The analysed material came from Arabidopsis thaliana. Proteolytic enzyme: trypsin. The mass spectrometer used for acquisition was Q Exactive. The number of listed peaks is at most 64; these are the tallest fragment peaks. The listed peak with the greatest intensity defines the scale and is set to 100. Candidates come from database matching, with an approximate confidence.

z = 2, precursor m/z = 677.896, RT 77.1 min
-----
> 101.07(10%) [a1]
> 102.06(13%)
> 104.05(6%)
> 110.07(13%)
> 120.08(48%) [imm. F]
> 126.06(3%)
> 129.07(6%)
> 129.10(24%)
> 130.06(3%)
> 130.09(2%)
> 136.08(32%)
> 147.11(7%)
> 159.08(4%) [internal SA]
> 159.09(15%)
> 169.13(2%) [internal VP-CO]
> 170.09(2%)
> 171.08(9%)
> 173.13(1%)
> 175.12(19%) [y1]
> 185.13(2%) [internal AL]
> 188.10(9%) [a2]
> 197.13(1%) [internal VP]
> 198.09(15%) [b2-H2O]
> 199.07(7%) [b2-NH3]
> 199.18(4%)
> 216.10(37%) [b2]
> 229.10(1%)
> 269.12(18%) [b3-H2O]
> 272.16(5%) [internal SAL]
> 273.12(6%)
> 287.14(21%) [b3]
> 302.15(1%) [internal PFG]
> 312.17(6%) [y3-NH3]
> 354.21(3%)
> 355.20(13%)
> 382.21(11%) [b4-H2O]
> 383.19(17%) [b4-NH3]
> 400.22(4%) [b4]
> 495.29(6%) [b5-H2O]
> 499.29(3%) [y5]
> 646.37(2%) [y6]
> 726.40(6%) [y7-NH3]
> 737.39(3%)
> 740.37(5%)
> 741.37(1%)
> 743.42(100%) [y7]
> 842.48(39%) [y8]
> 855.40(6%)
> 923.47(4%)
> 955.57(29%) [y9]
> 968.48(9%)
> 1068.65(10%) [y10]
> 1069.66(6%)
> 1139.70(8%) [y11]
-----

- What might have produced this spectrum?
  QSALLVPFGLGPR (confidence 0.99)

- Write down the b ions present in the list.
  b2, b3 and b4.

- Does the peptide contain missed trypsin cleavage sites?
  No.

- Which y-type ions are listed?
  y1, y5, y6, y7, y8, y9, y10 and y11.

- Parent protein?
  Glycosyltransferase (AT9943_LOCUS5537, A0A7G2E7F0), residues 1071 to 1083; number of other genes with the same peptide: 3.